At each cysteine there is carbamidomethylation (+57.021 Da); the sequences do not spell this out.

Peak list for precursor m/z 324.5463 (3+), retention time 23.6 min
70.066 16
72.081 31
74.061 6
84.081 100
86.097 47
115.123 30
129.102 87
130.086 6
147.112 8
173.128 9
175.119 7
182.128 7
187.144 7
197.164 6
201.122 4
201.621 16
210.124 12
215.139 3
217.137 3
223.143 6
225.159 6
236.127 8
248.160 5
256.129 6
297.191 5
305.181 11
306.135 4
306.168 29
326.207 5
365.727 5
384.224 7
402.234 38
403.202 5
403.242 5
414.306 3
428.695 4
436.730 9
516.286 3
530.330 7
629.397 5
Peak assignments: 147.11 y(1) +K, 74.06 y(1)^2, 248.16 y(2) +T, 305.18 y(3) +G, 402.23 y(4) +P, 201.62 y(4)^2, 530.33 y(5) +K, 629.40 y(6) +V, 365.73 y(7)^2 +T, 129.10 y(1)-18, 130.09 y(1)-17, 384.22 y(4)-18, 225.16 b(2)-17, 326.21 b(3)-17, 256.13 int. PGT, 70.07 immonium P, 72.08 immonium V, 84.08 immonium K-17, 86.10 immonium L/I
Putative IDs:
1) KLTVKPGTK - high, 99%
PTMs: none
Calculated monoisotopic mass: 970.6175 Da
Error: -0.5 ppm
Share of listed intensity explained: 71%
Backbone bonds with an ion: 7 of 8
Protein's organism: Mus musculus

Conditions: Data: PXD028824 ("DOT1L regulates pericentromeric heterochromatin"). Material from Mus musculus was analysed. Recorded for this sample: material: embryonic stem cells. The digesting enzyme was trypsin. Recorded on Q Exactive Plus.